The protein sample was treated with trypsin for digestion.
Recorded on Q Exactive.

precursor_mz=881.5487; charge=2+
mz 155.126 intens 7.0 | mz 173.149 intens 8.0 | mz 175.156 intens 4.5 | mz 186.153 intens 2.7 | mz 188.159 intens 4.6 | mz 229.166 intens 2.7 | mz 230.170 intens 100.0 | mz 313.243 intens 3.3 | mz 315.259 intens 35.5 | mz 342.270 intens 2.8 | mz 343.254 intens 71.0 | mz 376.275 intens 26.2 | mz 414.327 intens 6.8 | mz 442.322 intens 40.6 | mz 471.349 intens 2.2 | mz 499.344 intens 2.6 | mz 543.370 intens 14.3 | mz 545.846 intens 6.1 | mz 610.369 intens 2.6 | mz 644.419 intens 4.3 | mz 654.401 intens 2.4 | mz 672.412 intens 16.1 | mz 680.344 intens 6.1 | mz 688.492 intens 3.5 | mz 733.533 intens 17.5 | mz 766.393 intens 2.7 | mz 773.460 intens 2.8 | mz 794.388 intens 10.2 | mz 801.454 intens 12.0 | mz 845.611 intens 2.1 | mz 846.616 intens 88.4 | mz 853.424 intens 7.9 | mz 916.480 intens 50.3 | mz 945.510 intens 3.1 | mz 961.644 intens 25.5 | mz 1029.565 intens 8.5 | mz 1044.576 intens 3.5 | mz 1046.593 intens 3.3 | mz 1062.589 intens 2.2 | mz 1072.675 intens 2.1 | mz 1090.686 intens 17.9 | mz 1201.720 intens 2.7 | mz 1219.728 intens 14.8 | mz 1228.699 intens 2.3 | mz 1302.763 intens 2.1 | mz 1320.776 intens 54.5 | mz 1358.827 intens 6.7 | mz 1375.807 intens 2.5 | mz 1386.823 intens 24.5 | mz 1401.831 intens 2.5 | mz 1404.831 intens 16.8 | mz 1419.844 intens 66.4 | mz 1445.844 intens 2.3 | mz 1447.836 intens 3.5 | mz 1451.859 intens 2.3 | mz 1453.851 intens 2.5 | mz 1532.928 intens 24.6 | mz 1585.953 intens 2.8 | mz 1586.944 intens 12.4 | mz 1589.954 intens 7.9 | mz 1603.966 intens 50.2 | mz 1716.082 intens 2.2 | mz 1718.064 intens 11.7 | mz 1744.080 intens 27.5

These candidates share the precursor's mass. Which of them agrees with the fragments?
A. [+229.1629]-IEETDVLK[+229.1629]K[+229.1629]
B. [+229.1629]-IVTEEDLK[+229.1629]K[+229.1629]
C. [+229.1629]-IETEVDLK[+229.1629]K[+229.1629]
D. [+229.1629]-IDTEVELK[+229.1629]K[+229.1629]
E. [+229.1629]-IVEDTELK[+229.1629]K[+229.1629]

Answer B: [+229.1629]-IVTEEDLK[+229.1629]K[+229.1629]. Ion types: b and y; matched: 8 for A, 18 for B, 10 for C, 8 for D and 10 for E.

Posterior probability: 0.99
What each peak is: [(376.28, "y1 +K[+229.1629]"), (733.53, "y2 +K[+229.1629]"), (846.62, "y3 +L"), (961.64, "y4 +D"), (1090.69, "y5 +E"), (545.85, "y5^2"), (1219.73, "y6 +E"), (610.37, "y6^2"), (1320.78, "y7 +T"), (1419.84, "y8 +V"), (343.25, "b1 +[+229.1629]-I"), (442.32, "b2 +V"), (543.37, "b3 +T"), (672.41, "b4 +E"), (801.45, "b5 +E"), (916.48, "b6 +D"), (1029.57, "b7 +L"), (1386.82, "b8 +K[+229.1629]"), (1072.68, "y5-18"), (1201.72, "y6-18"), (1302.76, "y7-18"), (1401.83, "y8-18"), (654.40, "b4-18"), (315.26, "a1"), (414.33, "a2"), (644.42, "a4"), (773.46, "a5"), (1358.83, "a8"), (471.35, "LK[+229.1629] internal"), (230.17, "cleaved tag")]